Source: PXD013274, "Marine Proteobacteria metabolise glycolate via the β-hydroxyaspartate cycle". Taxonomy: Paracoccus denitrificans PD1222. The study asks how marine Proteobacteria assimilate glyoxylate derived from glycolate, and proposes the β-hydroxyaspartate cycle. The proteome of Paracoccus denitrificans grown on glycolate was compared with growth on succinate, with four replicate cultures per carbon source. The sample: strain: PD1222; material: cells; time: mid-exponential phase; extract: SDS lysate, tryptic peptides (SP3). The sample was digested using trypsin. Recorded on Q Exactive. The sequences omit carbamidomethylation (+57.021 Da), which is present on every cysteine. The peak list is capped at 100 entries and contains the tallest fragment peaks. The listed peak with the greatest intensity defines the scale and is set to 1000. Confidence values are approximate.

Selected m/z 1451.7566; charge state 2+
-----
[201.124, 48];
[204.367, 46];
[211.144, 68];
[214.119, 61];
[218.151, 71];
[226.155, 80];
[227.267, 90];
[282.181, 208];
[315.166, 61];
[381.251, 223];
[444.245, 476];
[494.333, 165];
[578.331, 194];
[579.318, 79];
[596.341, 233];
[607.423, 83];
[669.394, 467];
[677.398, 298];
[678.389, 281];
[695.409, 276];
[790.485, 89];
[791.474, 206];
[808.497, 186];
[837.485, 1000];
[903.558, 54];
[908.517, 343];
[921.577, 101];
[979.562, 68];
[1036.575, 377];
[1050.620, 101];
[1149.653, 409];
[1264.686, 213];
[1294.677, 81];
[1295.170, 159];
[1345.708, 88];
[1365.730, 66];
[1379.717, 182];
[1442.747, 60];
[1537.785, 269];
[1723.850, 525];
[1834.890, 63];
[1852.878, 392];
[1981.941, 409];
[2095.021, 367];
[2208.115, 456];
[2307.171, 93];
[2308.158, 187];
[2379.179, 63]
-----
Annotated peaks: y2 +AK at 218.151 | y4 +PE at 444.245 | y6 +PK at 669.394 | y8 +PA at 837.485 | y9 +A at 908.517 | y10 +A at 979.562 | y11 +G at 1036.575 | y12 +I at 1149.653 | y13 +D at 1264.686 | y14 +D at 1379.717 | y16 +SA at 1537.785 | y18 +GE at 1723.850 | y19 +E at 1852.878 | y20 +E at 1981.941 | y21 +L at 2095.021 | y22 +L at 2208.115 | y23 +V at 2307.171 | y26++ +PIA at 1294.677 | b2 +VN at 214.119 | b3 +T at 315.166 | b6 +PIA at 596.341 | b7 +V at 695.409 | b8 +L at 808.497 | b9 +L at 921.577 | b10 +E at 1050.620 | b13 +EGE at 1365.730 | y2-NH3 at 201.124 | y19-H2O at 1834.890 | b6-H2O at 578.331 | b6-NH3 at 579.318 | b7-H2O at 677.398 | b8-H2O at 790.485 | b8-NH3 at 791.474 | b9-H2O at 903.558 | prec-H2O++ at 1442.747 | internal PI at 211.144 | internal PK at 226.155 | internal PIA at 282.181 | internal PIAV at 381.251 | internal PIAVL at 494.333 | y26++ isotope at 1295.170 | y23 isotope at 2308.158
Peptide matches:
* VNTPIAVLLEEGESADDIGAAPAPKPEAK (very strong, 99%)
Calculated monoisotopic mass: 2901.4971 Da
Backbone bonds with an ion: 19 of 28
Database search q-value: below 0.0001
Precursor neutral mass: 2901.499 Da
Order taken from the database: V1-N2, P4-A6, G12-E13, S14-A15, P22-A23, P24-K25, P26-E27, A28-K29